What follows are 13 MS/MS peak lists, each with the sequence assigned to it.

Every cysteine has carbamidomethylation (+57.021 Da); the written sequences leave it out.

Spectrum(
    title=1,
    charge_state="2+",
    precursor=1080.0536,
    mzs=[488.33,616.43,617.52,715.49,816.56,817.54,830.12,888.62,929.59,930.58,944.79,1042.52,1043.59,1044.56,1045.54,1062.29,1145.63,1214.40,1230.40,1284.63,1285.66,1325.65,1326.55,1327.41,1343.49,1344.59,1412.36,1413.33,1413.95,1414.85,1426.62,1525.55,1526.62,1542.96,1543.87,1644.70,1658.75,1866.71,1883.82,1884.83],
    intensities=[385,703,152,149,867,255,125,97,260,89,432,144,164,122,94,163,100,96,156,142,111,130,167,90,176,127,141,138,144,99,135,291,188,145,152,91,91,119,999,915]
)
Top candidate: VGDIMTEENQLITVKPDTR (confidence 0.99)
PTMs: none; Monoisotopic mass: 2158.0940 Da; Precursor mass error: -0.6 ppm; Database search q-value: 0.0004
Fragment matches: 1883.82 -> b17; 1884.83 -> b17 isotope; 816.56 -> y7; 616.43 -> y5; 944.79 -> y16^2; 488.33 -> y4; 929.59 -> y8; 817.54 -> y7 isotope; 1343.49 -> b12; 1326.55 -> b12-NH3; 1230.40 -> b11; 1543.87 -> b14; 715.49 -> y6; 1542.96 -> y13; 1413.95 -> y12; 1042.52 -> y9; 1284.63 -> y11; 1426.62 -> b13-H2O; 1325.65 -> b12-H2O; 1344.59 -> b12 isotope; 1285.66 -> y11 isotope; 1414.85 -> y12 isotope; 1327.41 -> b12-NH3 isotope; 930.58 -> y8 isotope

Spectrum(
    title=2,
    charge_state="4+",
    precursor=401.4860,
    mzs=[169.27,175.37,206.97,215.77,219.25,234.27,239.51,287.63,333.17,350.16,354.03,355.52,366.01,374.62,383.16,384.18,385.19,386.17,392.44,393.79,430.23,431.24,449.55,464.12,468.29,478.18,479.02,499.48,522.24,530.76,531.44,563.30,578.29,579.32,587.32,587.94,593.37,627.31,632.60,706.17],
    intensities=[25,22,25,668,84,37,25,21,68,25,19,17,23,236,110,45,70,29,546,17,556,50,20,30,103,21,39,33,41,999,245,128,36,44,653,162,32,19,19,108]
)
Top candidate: HIVQDLKPEIPVSK (confidence 0.99)
PTMs: none; Monoisotopic mass: 1601.9141 Da; Precursor mass error: +0.5 ppm; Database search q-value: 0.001; From protein: Small ribosomal subunit protein RACK1z (RACK1A, P49027); Protein's organism: Oryza sativa
Fragment matches: 530.76 -> b9^2; 215.77 -> y4^2; 587.32 -> b10^2; 430.23 -> y4; 563.30 -> y10^2; 706.17 -> b6; 385.19 -> y7^2; 333.17 -> y3; 431.24 -> y4 isotope; 593.37 -> b5; 350.16 -> b3; 478.18 -> b4

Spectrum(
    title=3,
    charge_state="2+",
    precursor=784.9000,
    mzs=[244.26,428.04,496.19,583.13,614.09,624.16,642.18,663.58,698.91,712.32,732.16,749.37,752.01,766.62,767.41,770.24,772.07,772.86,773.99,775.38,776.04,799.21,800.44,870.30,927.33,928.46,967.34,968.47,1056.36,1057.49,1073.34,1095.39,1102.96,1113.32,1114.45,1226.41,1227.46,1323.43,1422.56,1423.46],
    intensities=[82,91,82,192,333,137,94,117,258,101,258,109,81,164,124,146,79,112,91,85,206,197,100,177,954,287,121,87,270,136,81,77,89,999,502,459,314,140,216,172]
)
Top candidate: GDAVLGEGASESLHVK (confidence 0.99)
PTMs: none; Monoisotopic mass: 1567.7842 Da; Precursor mass error: +0.8 ppm; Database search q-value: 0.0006
Fragment matches: 1113.32 -> y11; 927.33 -> y9; 1114.45 -> y11 isotope; 1226.41 -> y12; 614.09 -> y12^2 or a7; 1227.46 -> y12 isotope; 928.46 -> y9 isotope; 1056.36 -> y10; 698.91 -> y14^2; 1422.56 -> b15; 776.04 -> p-H2O^2; 799.21 -> y7; 583.13 -> y5; 870.30 -> y8; 1423.46 -> b15 isotope; 770.24 -> b9; 1323.43 -> b14; 624.16 -> b7-H2O; 1057.49 -> y10 isotope; 712.32 -> y6; 642.18 -> b7; 428.04 -> a5; 496.19 -> y4; 1073.34 -> b12; 1095.39 -> y11-H2O

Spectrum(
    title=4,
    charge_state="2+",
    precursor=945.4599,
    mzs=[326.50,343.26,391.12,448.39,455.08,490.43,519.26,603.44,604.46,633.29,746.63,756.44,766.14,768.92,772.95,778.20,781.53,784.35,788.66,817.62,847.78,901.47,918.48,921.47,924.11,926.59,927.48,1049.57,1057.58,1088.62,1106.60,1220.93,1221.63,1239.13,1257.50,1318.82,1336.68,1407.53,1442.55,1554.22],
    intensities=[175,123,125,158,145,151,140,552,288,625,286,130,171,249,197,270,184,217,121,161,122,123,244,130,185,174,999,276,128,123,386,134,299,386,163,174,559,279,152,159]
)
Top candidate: TYAFADDGTTTINATSIK (confidence 0.99)
PTMs: none; Monoisotopic mass: 1888.9054 Da; Precursor mass error: -0.1 ppm; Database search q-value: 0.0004
Fragment matches: 633.29 -> y6; 1336.68 -> y13; 1106.60 -> y11; 1221.63 -> y12; 746.63 -> y7; 1049.57 -> y10; 778.20 -> y15^2; 768.92 -> y15-H2O^2; 784.35 -> b7; 1257.50 -> b12; 448.39 -> y4; 1442.55 -> b14; 519.26 -> y5; 1088.62 -> y11-H2O

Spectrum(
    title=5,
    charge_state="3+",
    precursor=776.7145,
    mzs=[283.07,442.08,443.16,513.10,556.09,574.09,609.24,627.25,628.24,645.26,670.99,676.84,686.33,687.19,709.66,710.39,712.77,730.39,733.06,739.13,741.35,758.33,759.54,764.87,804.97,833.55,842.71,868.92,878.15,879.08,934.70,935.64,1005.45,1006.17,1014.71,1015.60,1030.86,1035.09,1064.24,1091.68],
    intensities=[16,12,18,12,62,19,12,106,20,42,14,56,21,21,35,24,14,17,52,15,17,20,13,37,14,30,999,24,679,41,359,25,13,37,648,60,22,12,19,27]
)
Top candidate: GGSVCLAPTNPRDEYQHWIK (confidence 0.90)
PTMs: only the fixed ones; Monoisotopic mass: 2327.1117 Da; Precursor mass error: +4.3 ppm; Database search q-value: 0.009
Fragment matches: 842.71 -> y13^2; 878.15 -> y14^2; 1014.71 -> y16^2; 934.70 -> y15^2; 627.25 -> b7-H2O; 676.84 -> y16^3; 645.26 -> b7; 833.55 -> y13-H2O^2; 1091.68 -> b19^2; 868.92 -> y14-H2O^2; 686.33 -> y10^2; 628.24 -> b7-H2O isotope

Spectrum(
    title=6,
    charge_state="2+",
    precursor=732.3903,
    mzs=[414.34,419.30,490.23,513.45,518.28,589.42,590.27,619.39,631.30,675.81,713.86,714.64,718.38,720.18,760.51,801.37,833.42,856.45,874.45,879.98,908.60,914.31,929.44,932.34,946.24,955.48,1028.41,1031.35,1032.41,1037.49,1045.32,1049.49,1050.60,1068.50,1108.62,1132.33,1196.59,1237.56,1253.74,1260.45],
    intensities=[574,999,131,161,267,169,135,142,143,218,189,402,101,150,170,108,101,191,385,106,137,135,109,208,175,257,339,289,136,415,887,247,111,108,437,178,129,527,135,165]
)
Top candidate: LIEAYNELVSQGK (confidence 0.99)
PTMs: none; Monoisotopic mass: 1462.7668 Da; Precursor mass error: -0.5 ppm; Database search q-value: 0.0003
Fragment matches: 419.30 -> y4; 1045.32 -> b9; 1237.56 -> y11; 1108.62 -> y10; 1037.49 -> y9; 874.45 -> y8; 1028.41 -> b9-NH3; 518.28 -> y5; 675.81 -> y12^2; 856.45 -> y8-H2O; 760.51 -> y7; 1260.45 -> b11; 631.30 -> y6; 619.39 -> y11^2; 929.44 -> b8-NH3; 833.42 -> b7

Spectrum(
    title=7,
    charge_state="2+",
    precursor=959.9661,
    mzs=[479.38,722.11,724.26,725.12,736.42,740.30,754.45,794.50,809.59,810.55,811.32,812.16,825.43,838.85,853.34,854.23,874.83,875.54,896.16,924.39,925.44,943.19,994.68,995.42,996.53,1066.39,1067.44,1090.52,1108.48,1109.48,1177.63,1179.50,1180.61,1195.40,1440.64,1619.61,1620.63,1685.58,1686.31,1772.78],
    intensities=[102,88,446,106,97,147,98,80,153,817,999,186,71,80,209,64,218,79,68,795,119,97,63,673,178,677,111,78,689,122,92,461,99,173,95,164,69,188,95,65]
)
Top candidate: AVEPDDILAAISNMNMSK (confidence 0.99)
PTMs: none; Monoisotopic mass: 1917.9176 Da; Precursor mass error: +0.0 ppm; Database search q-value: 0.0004
Fragment matches: 811.32 -> y7; 810.55 -> y15^2; 924.39 -> y8 or b9; 1108.48 -> b11; 1066.39 -> y10; 995.42 -> y9; 1179.50 -> y11; 724.26 -> y6; 874.83 -> y16^2; 853.34 -> b8; 1685.58 -> b16; 812.16 -> y7 isotope; 996.53 -> y9 isotope; 1195.40 -> b12; 1619.61 -> y15; 740.30 -> b7; 1109.48 -> b11 isotope; 1067.44 -> y10 isotope; 725.12 -> y6 isotope; 1180.61 -> y11 isotope; 1440.64 -> b14; 1177.63 -> b12-H2O; 722.11 -> b7-H2O; 1090.52 -> b11-H2O; 825.43 -> a8; 1620.63 -> y15 isotope; 1772.78 -> b17; 854.23 -> b8 isotope

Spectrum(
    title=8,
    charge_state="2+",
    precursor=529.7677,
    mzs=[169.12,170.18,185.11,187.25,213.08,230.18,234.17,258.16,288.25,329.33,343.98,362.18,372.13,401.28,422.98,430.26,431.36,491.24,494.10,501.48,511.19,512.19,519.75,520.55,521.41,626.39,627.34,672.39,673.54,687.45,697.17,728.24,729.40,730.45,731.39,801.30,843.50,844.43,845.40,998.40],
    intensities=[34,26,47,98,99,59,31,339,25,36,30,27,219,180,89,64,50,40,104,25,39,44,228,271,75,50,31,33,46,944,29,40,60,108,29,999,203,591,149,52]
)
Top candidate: AWNPVEQSK (confidence 0.99)
PTMs: none; Monoisotopic mass: 1057.5193 Da; Precursor mass error: +1.5 ppm; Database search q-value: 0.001
Fragment matches: 801.30 -> y7; 687.45 -> y6; 258.16 -> b2; 520.55 -> p-H2O^2; 372.13 -> b3; 401.28 -> y7^2; 494.10 -> y8^2; 230.18 -> a2; 491.24 -> y4; 234.17 -> y2; 697.17 -> b6; 362.18 -> y3

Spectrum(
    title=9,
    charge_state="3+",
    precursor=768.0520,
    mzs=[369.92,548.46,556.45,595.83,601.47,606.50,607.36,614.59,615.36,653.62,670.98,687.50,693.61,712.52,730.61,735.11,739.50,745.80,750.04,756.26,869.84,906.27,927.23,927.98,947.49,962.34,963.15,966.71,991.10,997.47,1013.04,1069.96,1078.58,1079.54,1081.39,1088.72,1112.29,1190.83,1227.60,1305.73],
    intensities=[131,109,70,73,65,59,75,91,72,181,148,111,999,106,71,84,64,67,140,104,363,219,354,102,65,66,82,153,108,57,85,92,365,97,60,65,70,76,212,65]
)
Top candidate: [Gln->pyro-Glu]-QIPKDFLHIDDFDKDTIMK (confidence 0.99)
PTMs: cyclisation to pyroglutamate on the N-terminus; Monoisotopic mass: 2301.1351 Da; Precursor mass error: -0.4 ppm; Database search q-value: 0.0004; From protein: ornithine carbamoyltransferase (OsJ_08078, A0A8J8XQK2); Protein's organism: Oryza sativa
Fragment matches: 693.61 -> y17^3; 1078.58 -> b18^2; 869.84 -> y14^2; 927.23 -> y15^2; 906.27 -> b15^2; 1227.60 -> y10; 653.62 -> b11^2; 670.98 -> y11^2; 991.10 -> y16^2; 712.52 -> b6; 1069.96 -> b18-H2O^2 or b18-NH3^2; 614.59 -> y10^2; 1013.04 -> b17^2; 1190.83 -> b10; 607.36 -> y5; 595.83 -> b10^2; 730.61 -> y12-H2O^2; 962.34 -> b8; 947.49 -> b16-H2O^2; 1305.73 -> b11; 739.50 -> y12^2; 997.47 -> y8

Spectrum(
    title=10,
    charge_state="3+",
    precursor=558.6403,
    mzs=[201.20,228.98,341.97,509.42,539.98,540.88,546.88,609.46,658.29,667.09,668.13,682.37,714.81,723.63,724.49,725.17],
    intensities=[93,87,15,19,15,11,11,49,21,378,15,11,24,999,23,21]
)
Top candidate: DLLDSLLVESTANKR (confidence 0.90)
PTMs: none; Monoisotopic mass: 1672.8996 Da; Precursor mass error: -0.3 ppm; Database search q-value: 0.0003
Fragment matches: 723.63 -> y13^2; 667.09 -> y12^2; 201.20 -> a2; 228.98 -> b2; 609.46 -> y11^2

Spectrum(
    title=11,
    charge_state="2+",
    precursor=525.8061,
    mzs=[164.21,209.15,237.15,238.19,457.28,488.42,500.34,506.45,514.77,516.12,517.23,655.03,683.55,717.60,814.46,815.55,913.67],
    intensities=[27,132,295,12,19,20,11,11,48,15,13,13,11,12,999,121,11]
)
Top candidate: HVPVTIAGTR (confidence 0.90)
PTMs: none; Monoisotopic mass: 1049.5982 Da; Precursor mass error: -0.5 ppm; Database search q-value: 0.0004
Fragment matches: 814.46 -> y8; 237.15 -> b2; 209.15 -> a2; 815.55 -> y8 isotope

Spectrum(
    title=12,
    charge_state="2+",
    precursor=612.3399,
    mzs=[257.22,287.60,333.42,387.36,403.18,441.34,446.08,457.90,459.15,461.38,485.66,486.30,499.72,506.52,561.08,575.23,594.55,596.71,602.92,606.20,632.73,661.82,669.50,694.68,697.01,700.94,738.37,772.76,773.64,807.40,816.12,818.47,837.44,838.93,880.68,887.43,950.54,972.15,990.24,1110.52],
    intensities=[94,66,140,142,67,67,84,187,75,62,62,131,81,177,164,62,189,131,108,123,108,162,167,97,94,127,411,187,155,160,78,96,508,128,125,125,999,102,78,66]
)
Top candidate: ICLVYELVSK (confidence 0.99)
PTMs: only the fixed ones; Monoisotopic mass: 1222.6631 Da; Precursor mass error: +1.7 ppm; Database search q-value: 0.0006
Fragment matches: 950.54 -> y8; 837.44 -> y7; 738.37 -> y6; 387.36 -> b3; 486.30 -> b4; 1110.52 -> y9; 575.23 -> y5

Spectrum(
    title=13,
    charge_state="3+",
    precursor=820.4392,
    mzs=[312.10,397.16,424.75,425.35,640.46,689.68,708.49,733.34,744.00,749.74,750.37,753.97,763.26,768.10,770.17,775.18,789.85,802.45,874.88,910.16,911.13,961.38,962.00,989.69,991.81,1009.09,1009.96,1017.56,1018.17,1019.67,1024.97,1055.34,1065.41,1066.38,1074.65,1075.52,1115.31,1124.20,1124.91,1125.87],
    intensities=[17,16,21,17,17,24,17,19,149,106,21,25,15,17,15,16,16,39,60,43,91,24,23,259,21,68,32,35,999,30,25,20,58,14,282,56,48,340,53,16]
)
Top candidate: LVVLGGTAVYAAVNSLYNVEGGHR (confidence 0.90)
PTMs: none; Monoisotopic mass: 2458.2969 Da; Precursor mass error: -0.4 ppm; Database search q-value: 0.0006; From protein: Prohibitin (P0046D03.138, B9FWI0); Protein's organism: Oryza sativa
Fragment matches: 1018.17 -> y20^2; 1124.20 -> y22^2; 1074.65 -> y21^2 or b22^2; 989.69 -> y19^2; 744.00 -> y14^2; 749.74 -> y22^3; 874.88 -> y16^2; 1017.56 -> b20^2; 750.37 -> y7-H2O; 425.35 -> b4

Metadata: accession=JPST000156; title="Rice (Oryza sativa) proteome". Sample origin: Oryza sativa. The peptides come from proteins digested with trypsin. Source instrument: LTQ Orbitrap. Low-resolution MS/MS; allow 0.5 m/z on fragment masses.